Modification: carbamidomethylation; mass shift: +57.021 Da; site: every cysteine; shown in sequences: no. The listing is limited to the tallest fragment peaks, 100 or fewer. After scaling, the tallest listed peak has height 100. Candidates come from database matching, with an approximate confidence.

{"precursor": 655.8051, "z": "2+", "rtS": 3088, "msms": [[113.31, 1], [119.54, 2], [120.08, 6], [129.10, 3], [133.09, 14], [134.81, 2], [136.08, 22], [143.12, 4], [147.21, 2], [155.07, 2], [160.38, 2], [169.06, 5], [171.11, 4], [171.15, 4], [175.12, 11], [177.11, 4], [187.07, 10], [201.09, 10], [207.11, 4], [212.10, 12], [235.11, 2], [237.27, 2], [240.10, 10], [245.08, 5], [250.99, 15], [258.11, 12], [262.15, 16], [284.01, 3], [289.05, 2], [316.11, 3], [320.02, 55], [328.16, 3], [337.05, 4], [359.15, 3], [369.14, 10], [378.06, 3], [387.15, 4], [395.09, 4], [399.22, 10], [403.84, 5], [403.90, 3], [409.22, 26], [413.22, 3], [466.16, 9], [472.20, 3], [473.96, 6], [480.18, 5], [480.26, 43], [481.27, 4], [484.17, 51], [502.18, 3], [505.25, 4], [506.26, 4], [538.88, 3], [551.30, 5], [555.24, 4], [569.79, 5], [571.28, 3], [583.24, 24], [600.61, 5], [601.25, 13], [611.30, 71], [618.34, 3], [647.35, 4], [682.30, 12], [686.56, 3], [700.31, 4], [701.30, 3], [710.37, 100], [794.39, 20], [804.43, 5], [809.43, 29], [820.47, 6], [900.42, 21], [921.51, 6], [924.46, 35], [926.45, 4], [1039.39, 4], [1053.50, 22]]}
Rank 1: Q(+0.98)GAEDVVMAFSR
Estimated probability: 0.99
Elemental formula: C55H87N15O20S
Monoisotopic mass: 1309.5973 Da
Mass error: -1.2 ppm
Explained intensity: 62%
Bond coverage: 10 of 11
Taxon: Homo sapiens
Neutral mass: 1309.596 Da
Order not shown by the fragments: Q1-G2
Peak labels: y1 at 175.12, y2 at 262.15, y3 at 409.22, y4 at 480.26, y5 at 611.30, y6 at 710.37, y7 at 809.43, y8 at 924.46, y9 at 1053.50, b2 at 187.07, b3 at 258.11, b4 at 387.15, b5 at 502.18, b6 at 601.25, b7 at 700.31, b2-18 at 169.06, b3-18 at 240.10, b4-18 at 369.14, b5-18 at 484.17, b6-18 at 583.24, b7-18 at 682.30, a4 at 359.15, int(AE) at 201.09, int(FS-28) at 207.11, int(FS) at 235.11, int(ED) at 245.08, int(AED) at 316.11, immonium F at 120.08

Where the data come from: The sample was sourced from Homo sapiens. Fragmentation method: HCD.